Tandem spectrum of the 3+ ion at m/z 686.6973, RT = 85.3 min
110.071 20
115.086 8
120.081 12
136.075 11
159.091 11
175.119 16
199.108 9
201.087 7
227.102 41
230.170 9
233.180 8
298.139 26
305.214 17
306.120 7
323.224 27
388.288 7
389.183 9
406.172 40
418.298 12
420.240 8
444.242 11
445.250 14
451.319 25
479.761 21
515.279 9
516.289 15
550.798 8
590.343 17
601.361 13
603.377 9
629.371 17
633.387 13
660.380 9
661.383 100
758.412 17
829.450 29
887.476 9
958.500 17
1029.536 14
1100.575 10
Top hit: [TMTpro]-DLGAPQ[Deamidated]AAAEAELAAAQR [strong, 95%]
Modifications: a TMTpro tag on the N-terminus and deamidation on Q6
Calculated monoisotopic mass: 2057.0714 Da
Mass error: -0.6 ppm
Backbone bonds with an ion: 13 of 17
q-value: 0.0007
From protein: Laminin subunit alpha-5 (LAMA5, O15230)
Position in protein: 2330-2347
Organism: Homo sapiens
Measured neutral mass: 2057.070 Da
Fragment annotation: y1+ 175.119, internal PQ[Deamidated]-CO 199.108, internal Q[Deamidated]A 201.087, internal PQ[Deamidated] 227.102, internal APQ[Deamidated] 298.139, cleaved tag 305.214, b1+ 420.240, y4+ 445.250, y5+ 516.289, b3+ 590.343, y6+ 629.371, a4+ 633.387, b4+ 661.383, y7+ 758.412, y8+ 829.450, b6+ 887.476, b7+ 958.500, b8+ 1029.536, b9+ 1100.575

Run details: Derived from Homo sapiens. Enzyme used for proteolysis: trypsin. MS instrument: Orbitrap Exploris 480 | fragmentation: HCD.